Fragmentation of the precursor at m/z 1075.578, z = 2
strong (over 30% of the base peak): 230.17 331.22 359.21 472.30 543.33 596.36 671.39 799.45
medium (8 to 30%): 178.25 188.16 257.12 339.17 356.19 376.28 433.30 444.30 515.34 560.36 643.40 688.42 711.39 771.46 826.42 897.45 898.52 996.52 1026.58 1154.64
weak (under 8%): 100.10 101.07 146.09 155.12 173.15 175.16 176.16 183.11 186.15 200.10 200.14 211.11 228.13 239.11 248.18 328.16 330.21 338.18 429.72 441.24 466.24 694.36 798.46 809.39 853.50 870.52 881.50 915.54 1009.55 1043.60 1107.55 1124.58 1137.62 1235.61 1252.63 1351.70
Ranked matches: {"[+229.1629]-ELAQQVQQVADDYGK[+229.1629]": "firm, 99%"}
Mods: a TMT 6/10/11-plex tag on the N-terminus and a TMT 6/10/11-plex tag on K15; Molecular formula: C88[13C]8H154N22[15N]2O31; Intensity explained: 86%; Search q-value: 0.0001; Protein match: Probable ATP-dependent RNA helicase DDX17 (DDX17, Q92841); Protein positions: 255-269; Observed mass: 2149.141 Da; Order taken from the database: none
Fragment ions: y1 at 376.28, y2 at 433.30, y3 at 596.36, y4 at 711.39, y5 at 826.42, y6 at 897.45, y7 at 996.52, y8 at 1124.58, y9 at 1252.63, y10 at 1351.70, b1 at 359.21, b2 at 472.30, b3 at 543.33, b4 at 671.39, b5 at 799.45, b6 at 898.52, b7 at 1026.58, b8 at 1154.64, y4-17 at 694.36, y5-17 at 809.39, y8-17 at 1107.55, y9-17 at 1235.61, b6-17 at 881.50, b7-17 at 1009.55, b8-17 at 1137.62, a1 at 331.22, a2 at 444.30, a3 at 515.34, a4 at 643.40, a5 at 771.46, a6 at 870.52, internal AQ at 200.10, internal QV-28 at 200.14, internal QV at 228.13, internal QQ at 257.12, internal AQQ at 328.16, internal QQV at 356.19, internal LAQQ at 441.24, imm(Q) at 101.07, tag ion at 230.17

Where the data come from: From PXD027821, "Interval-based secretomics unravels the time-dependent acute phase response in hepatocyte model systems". Material from Homo sapiens was analysed. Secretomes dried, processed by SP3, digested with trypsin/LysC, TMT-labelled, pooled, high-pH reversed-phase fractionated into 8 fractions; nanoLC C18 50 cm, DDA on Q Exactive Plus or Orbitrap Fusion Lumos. Experimental condition: material: secretome (cell culture supernatant). Digested with trypsin.